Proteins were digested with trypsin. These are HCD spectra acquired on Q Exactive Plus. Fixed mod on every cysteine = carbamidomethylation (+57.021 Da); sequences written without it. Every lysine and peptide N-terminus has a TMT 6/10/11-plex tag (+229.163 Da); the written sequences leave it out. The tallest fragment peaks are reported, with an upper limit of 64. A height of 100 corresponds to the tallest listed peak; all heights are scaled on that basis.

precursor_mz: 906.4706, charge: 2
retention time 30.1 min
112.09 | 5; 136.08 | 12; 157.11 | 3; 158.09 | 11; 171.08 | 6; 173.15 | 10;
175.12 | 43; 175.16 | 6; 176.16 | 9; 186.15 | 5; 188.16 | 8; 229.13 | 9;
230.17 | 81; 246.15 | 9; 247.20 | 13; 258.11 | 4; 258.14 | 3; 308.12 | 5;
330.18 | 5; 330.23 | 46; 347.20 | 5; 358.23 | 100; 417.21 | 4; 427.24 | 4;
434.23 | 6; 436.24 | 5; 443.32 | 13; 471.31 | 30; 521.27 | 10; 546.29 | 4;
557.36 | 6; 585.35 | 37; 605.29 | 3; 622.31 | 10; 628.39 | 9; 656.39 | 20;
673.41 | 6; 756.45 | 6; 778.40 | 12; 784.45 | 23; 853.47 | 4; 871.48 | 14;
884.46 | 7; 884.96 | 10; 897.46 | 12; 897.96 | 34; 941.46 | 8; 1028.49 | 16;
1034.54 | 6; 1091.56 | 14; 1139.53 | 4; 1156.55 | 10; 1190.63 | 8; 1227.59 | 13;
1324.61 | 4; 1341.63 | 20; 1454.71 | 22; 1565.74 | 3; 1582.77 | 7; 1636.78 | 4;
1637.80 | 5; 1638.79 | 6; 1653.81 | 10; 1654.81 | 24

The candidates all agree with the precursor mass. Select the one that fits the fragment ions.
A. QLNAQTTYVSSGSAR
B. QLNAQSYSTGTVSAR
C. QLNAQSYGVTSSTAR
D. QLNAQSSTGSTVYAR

C fits best. Series b and y, matched ions: 12 for A, 16 for B, 22 for C and 14 for D.

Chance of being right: 99%
Peaks accounted for: 112.09 (imm R-NH3) | 136.08 (imm Y) | 157.11 (y1-H2O) | 158.09 (y1-NH3) | 175.12 (y1) | 229.13 (y2-NH3) | 230.17 (cleaved tag) | 246.15 (y2) | 258.14 (int. GVT) | 308.12 (int. SYG) | 330.18 (y3-NH3) | 330.23 (a1) | 347.20 (y3) | 358.23 (b1) | 417.21 (y4-NH3) | 434.23 (y4) | 443.32 (a2) | 471.31 (b2) | 521.27 (y5) | 557.36 (a3) | 585.35 (b3) | 605.29 (y6-NH3) | 622.31 (y6) | 628.39 (a4) | 656.39 (b4) | 756.45 (a5) | 778.40 (y8) | 784.45 (b5) | 853.47 (b6-H2O) | 871.48 (b6) | 897.46 (precursor-H2O++) | 897.96 (precursor-NH3++) | 941.46 (y9) | 1028.49 (y10) | 1034.54 (b7) | 1091.56 (b8) | 1139.53 (y11-NH3) | 1156.55 (y11) | 1190.63 (b9) | 1227.59 (y12) | 1324.61 (y13-NH3) | 1341.63 (y13) | 1454.71 (y14)